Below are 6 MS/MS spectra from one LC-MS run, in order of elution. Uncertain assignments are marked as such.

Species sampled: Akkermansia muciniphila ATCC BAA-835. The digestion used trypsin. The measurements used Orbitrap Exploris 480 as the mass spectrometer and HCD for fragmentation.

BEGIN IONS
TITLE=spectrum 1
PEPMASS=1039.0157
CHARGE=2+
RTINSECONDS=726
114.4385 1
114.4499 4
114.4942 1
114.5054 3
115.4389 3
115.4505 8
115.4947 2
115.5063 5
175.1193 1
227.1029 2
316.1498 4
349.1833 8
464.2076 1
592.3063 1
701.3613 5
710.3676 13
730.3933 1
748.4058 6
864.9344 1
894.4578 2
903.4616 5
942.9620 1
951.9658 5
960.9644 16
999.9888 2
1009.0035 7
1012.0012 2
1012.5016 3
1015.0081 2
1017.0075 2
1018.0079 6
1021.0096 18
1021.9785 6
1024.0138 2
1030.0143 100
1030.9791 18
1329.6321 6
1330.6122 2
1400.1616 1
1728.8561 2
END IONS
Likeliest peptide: AAEGLTDSIAERDRKDSSR (confidence 90%)
Chemical formula: C82H141N29O34
Calculated mass: 2076.0196 Da
Precursor error: -1.3 ppm
Bond coverage: 7 of 18
Peak identities: prec-H2O 2+ = 1030.0143, y(12) 2+ = 710.3676, y(3) = 349.1833, y(6) = 748.4058, b(13) = 1329.6321, y(12)-H2O 2+ = 701.3613, b(18) 2+ = 951.9658, y(16) 2+ = 903.4616, internal-DSI = 316.1498, b(16) = 1728.8561, y(16)-H2O 2+ = 894.4578, y(5) = 592.3063, b(16) 2+ = 864.9344, y(6)-H2O = 730.3933, y(4) = 464.2076, y(1) = 175.1193, b(18)-H2O 2+ = 942.9620

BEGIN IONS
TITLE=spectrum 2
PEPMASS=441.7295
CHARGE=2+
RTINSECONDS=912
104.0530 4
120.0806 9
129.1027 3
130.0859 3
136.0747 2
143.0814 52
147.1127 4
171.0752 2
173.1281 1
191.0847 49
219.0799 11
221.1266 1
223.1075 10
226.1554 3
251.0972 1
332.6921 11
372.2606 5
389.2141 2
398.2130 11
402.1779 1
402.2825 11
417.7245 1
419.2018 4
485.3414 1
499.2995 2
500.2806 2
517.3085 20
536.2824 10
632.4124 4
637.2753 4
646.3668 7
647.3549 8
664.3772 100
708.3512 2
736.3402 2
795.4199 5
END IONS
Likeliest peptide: SMFDRVK (confidence 99%)
Chemical formula: C38H63N11O11S
Calculated mass: 881.4429 Da
Precursor error: +1.7 ppm
Bond coverage: 6 of 6
Peak identities: y(5) = 664.3772, a(2) = 191.0847, y(4) = 517.3085, y(3) = 402.2825, y(5) 2+ = 332.6921, b(2) = 219.0799, y(6) 2+ = 398.2130, F immonium = 120.0806, y(5)-NH3 = 647.3549, y(5)-H2O = 646.3668, y(6) = 795.4199, b(5) = 637.2753, internal-FDR = 419.2018, M immonium = 104.0530, y(1) = 147.1127, y(1)-H2O = 129.1027, y(1)-NH3 = 130.0859, a(6) = 708.3512, y(4)-H2O = 499.2995, y(4)-NH3 = 500.2806, b(6) = 736.3402

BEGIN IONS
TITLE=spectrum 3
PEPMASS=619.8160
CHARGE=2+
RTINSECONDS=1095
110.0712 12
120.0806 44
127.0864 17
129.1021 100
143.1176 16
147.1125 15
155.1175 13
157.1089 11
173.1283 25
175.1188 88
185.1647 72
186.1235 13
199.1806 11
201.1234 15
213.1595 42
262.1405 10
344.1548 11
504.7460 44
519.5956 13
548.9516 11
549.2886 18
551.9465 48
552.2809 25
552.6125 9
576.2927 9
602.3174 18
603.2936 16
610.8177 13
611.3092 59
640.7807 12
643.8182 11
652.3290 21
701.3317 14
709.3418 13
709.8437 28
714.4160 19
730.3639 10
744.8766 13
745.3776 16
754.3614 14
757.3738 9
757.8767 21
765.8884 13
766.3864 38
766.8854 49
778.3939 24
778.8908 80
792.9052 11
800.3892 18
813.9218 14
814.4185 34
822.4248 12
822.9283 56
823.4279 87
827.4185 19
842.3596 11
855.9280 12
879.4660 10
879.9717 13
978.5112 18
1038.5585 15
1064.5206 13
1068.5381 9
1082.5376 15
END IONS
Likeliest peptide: RTYNLMVGER (confidence 60%)
Peak identities: y(1) = 175.1188, prec-NH3 2+ = 611.3092, y(9) = 1082.5376, b(9) = 1064.5206, prec-H2O 2+ = 610.8177, y(3)-NH3 = 344.1548, y(1)-H2O = 157.1089

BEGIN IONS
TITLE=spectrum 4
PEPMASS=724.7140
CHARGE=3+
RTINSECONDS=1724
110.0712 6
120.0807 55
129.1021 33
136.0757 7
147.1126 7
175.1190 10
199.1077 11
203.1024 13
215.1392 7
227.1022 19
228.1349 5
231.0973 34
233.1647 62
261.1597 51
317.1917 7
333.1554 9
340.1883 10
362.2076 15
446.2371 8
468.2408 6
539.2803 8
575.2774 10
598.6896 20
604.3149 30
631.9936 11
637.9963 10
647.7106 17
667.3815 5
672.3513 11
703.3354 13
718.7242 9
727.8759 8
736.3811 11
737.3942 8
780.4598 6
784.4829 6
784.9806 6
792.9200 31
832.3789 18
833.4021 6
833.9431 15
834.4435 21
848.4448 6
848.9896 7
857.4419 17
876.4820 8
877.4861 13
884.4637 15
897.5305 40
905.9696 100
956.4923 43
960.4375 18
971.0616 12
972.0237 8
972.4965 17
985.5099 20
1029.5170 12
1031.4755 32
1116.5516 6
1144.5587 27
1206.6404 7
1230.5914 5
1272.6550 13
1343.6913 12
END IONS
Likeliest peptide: FLTPELQAKLAQEQEEAAR (confidence 99%)
Chemical formula: C95H154N26O32
Calculated mass: 2171.1222 Da
Precursor error: -1.0 ppm
Bond coverage: 16 of 18
Peak identities: y(16) 2+ = 905.9696, a(2) = 233.1647, F immonium = 120.0807, b(2) = 261.1597, y(17) 2+ = 956.4923, y(9) = 1031.4755, y(14) 2+ = 792.9200, y(16) 3+ = 604.3149, y(10) = 1144.5587, internal-PE = 227.1022, y(7) = 832.3789, y(8) = 960.4375, y(15) 2+ = 857.4419, b(3) = 362.2076, y(6) = 703.3354, y(11) = 1272.6550, y(12) = 1343.6913, y(13) 2+ = 736.3811, y(12) 2+ = 672.3513, internal-TP = 199.1077, y(17) 3+ = 637.9963, y(5) = 575.2774, internal-PEL = 340.1883, y(1) = 175.1190, internal-PELQA = 539.2803, y(4) = 446.2371, y(3) = 317.1917, internal-LT = 215.1392, y(15)-H2O 2+ = 848.4448, internal-PELQAK = 667.3815

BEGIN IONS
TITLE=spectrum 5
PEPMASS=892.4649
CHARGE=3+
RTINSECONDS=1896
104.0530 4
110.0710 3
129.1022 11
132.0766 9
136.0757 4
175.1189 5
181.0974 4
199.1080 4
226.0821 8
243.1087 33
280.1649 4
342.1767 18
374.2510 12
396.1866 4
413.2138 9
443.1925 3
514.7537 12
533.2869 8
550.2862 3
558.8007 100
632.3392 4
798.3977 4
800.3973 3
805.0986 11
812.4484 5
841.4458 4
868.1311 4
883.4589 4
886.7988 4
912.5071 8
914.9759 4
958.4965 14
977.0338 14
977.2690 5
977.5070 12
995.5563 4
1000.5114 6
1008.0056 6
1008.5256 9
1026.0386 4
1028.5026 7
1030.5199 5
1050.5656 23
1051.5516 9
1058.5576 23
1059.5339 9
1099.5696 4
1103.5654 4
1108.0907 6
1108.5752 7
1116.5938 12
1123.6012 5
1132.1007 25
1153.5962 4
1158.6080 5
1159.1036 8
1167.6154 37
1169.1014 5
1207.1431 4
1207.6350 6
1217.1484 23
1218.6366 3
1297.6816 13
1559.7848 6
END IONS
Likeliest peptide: NQVAYFESINRPLIAQAEAADARK (confidence 90%)
Chemical formula: C117H187N35O37
Calculated mass: 2674.3827 Da
Precursor error: -3.7 ppm
Bond coverage: 10 of 23
Peak identities: y(21) 2+ = 1167.6154, b(2) = 243.1087, y(20) 2+ = 1132.1007, y(22) 2+ = 1217.1484, y(19) 2+ = 1050.5656, b(3) = 342.1767, y(18) 2+ = 977.0338, b(17) 2+ = 958.4965, y(3) = 374.2510, y(1)-H2O = 129.1022, b(4) = 413.2138, y(21)-NH3 2+ = 1159.1036, y(17) 2+ = 912.5071, b(2)-NH3 = 226.0821, y(21)-H2O 2+ = 1158.6080, y(10) = 1030.5199, y(15) 2+ = 812.4484, Y immonium = 136.0757, prec-NH3 3+ = 886.7988, b(4)-NH3 = 396.1866

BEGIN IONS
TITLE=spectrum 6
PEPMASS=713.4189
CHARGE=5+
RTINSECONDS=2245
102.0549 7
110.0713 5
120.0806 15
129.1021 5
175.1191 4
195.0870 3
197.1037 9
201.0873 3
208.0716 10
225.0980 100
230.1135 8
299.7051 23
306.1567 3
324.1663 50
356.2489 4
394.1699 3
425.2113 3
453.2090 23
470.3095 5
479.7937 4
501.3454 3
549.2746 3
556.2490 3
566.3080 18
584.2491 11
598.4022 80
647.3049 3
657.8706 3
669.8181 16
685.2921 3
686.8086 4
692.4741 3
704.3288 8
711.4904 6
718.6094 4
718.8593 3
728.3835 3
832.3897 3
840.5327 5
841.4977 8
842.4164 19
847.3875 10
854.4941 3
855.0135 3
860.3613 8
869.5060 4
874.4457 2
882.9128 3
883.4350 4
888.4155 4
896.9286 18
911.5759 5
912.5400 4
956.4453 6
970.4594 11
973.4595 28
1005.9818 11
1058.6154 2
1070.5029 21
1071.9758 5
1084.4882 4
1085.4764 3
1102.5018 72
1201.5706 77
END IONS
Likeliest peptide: RPIVLLHEADVALNWKKLIEGQVVPERVNVK (confidence 60%)
Peak identities: y(7) = 841.4977, E immonium = 102.0549, H immonium = 110.0713, y(1)-H2O = 129.1021, b(3)-H2O 2+ = 175.1191, b(8) 2+ = 479.7937, b(6) = 692.4741, b(12) 2+ = 657.8706, y(15) 2+ = 854.4941